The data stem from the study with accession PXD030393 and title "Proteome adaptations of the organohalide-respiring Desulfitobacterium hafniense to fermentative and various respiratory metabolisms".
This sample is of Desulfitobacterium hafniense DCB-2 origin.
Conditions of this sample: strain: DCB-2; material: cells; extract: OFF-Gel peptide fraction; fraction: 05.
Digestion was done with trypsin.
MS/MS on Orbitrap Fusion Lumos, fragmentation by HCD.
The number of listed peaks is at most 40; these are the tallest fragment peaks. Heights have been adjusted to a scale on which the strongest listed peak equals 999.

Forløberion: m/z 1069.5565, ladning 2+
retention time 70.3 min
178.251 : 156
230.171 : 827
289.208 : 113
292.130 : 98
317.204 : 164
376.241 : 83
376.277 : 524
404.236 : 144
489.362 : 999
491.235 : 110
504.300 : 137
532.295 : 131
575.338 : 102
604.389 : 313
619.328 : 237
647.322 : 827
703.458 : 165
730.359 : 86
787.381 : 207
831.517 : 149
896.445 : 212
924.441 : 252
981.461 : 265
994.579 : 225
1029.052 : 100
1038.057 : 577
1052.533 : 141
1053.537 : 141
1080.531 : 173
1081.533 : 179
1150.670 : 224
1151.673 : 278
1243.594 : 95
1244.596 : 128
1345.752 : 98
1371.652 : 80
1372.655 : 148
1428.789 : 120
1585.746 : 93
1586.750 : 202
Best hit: (tmt)-SSQDM(ox)GHGVYQVDIK(tmt), 0.99
Calculated monoisotopic mass: 2137.0879 Da
Precursor mass error: +4.9 ppm
Backbone bonds with an ion: 11 of 14
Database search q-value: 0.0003
From protein: Chemotaxis protein CheA (Dhaf_4155, B8FTS1)
Residues: 175-189
Species: Desulfitobacterium hafniense
Stretches of unproven order: M5-H7, G8-V9
Explained peaks:
178.251 : 156 "unassigned"
230.171 : 827 "whole tag"
289.208 : 113 "a1+"
292.130 : 98 "internal YQ"
317.204 : 164 "b1+"
376.241 : 83 "a2+"
376.277 : 524 "y1+"
404.236 : 144 "b2+"
489.362 : 999 "y2+"
491.235 : 110 "unassigned"
504.300 : 137 "a3+"
532.295 : 131 "b3+"
575.338 : 102 "unassigned"
604.389 : 313 "y3+"
619.328 : 237 "a4+"
647.322 : 827 "b4+"
703.458 : 165 "y4+"
730.359 : 86 "b5-CH4SO+"
787.381 : 207 "b6-CH4SO+"
831.517 : 149 "y5+"
896.445 : 212 "unassigned"
924.441 : 252 "b7-CH4SO+"
981.461 : 265 "b8-CH4SO+"
994.579 : 225 "y6+"
1029.052 : 100 "unassigned"
1038.057 : 577 "unassigned"
1052.533 : 141 "unassigned"
1053.537 : 141 "unassigned"
1080.531 : 173 "b9-CH4SO+"
1081.533 : 179 "b9-CH4SO+ isotope"
1150.670 : 224 "y8+"
1151.673 : 278 "y8+ isotope"
1243.594 : 95 "b10-CH4SO+"
1244.596 : 128 "b10-CH4SO+ isotope"
1345.752 : 98 "unassigned"
1371.652 : 80 "b11-CH4SO+"
1372.655 : 148 "unassigned"
1428.789 : 120 "unassigned"
1585.746 : 93 "b13-CH4SO+"
1586.750 : 202 "unassigned"